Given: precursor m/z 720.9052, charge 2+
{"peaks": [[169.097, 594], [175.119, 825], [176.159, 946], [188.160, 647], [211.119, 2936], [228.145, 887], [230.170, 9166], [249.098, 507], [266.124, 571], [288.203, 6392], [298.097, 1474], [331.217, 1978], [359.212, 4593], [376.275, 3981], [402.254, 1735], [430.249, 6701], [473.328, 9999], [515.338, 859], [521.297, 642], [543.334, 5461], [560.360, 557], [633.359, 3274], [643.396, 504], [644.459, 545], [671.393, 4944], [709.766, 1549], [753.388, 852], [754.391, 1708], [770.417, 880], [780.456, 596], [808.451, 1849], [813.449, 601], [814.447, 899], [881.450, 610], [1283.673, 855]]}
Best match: [+229.1629]-EALQHC[+57.0215]PK[+229.1629] (confident)
Mods: a TMT 6/10/11-plex tag on the N-terminus, carbamidomethylation on C6 and a TMT 6/10/11-plex tag on K8 | Molecular formula: C57[13C]8H107N15[15N]2O17S | Calculated mass: 1439.7961 Da | Mass error: -0.2 ppm | Bonds covered: 7 of 7 | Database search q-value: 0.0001 | Source protein: Alanine--glyoxylate aminotransferase (Agxt, O35423) | Protein's organism: Mus musculus | Observed mass: 1439.796 Da
Interpreted peaks: 230.170 (cleaved tag), 266.124 (int(QH)), 298.097 (int(HC[+57.0215])), 331.217 (a1), 359.212 (b1), 376.275 (y1), 402.254 (a2), 430.249 (b2), 473.328 (y2), 515.338 (a3), 543.334 (b3), 633.359 (y3), 643.396 (a4), 671.393 (b4), 753.388 (y4-NH3), 770.417 (y4), 780.456 (a5), 808.451 (b5), 881.450 (y5-NH3)

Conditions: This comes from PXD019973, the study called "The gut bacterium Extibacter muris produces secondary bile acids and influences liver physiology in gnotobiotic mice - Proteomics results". Derived from Mus musculus. Mice were colonized from birth with the minimal microbiota Oligo-MM with or without Extibacter muris and fed a low-fat or high-fat diet for eight weeks. Liver proteomes were measured by TMT-labelled untargeted proteomics to assess the effect of E. muris colonization. The sample: material: liver. Proteolysis: trypsin. Acquisition was done on Q Exactive HF.